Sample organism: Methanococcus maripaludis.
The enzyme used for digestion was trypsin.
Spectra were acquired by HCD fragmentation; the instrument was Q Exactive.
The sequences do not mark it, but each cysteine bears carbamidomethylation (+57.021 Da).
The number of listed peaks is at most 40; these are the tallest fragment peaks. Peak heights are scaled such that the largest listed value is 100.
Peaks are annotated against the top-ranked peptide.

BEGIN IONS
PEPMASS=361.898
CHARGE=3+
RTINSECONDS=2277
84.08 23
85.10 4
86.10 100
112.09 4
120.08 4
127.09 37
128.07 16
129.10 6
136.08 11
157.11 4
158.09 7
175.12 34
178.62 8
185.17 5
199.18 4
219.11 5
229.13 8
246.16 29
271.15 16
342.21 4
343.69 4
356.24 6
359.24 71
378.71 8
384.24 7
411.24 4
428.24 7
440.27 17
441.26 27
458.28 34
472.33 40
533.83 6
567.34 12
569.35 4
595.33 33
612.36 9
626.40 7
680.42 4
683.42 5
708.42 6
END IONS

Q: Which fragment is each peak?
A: y1 = 175.12, y2 = 246.16, y3 = 359.24, y4 = 472.33, b2 = 271.15, b3 = 384.24, b4 = 441.26, b5 = 612.36, y1-H2O = 157.11, y1-NH3 = 158.09, y2-NH3 = 229.13, y3-NH3 = 342.21, y5-NH3 = 626.40, y6-NH3 = 683.42, b5-NH3 = 595.33, b6-NH3 = 708.42, a3 = 356.24, imm L/I = 86.10, imm R-NH3 = 112.09

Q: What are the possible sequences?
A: RNIGK(+43.01)ILAR, probability 0.90